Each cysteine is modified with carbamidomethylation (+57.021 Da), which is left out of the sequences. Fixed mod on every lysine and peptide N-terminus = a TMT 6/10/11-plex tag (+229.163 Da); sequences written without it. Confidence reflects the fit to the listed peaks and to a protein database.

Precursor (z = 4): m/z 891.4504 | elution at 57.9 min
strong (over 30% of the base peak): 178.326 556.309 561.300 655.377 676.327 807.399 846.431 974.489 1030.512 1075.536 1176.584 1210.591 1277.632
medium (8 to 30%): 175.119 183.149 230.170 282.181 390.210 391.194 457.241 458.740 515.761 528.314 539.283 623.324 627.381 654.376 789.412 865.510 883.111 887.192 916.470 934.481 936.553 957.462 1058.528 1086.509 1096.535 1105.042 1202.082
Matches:
1. HSTVFDNLPNPEDRKNYELLCGDNTR (high, 90%)
PTMs: only the fixed ones
Precursor mass error: +1.4 ppm
Share of listed intensity explained: 38%
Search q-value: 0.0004
Protein: Serotransferrin (TF, Q29443)
Species: Bos taurus
Neutral mass: 3561.772 Da
Ions assigned: 1210.591 -> y18++, 807.399 -> y18+++, 1030.512 -> b7+, 916.470 -> b6+, 458.740 -> b6++, 230.170 -> cleaved tag, 623.324 -> y13+++, 175.119 -> y1+, 390.210 -> y3+, 654.376 -> b4+, 1058.528 -> b23+++, 1202.082 -> y18-NH3++, 515.761 -> b7++, 1105.042 -> y16++, 887.192 -> precursor-NH3++++, 883.111 -> y20+++, 934.481 -> y13++, 1096.535 -> b24+++

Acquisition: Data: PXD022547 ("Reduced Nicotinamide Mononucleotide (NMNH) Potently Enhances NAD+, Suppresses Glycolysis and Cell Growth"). Source organism: Homo sapiens. Sample details: material: cultured cells. The digesting enzyme was trypsin. Instrument = Orbitrap Fusion Lumos; fragmentation = HCD.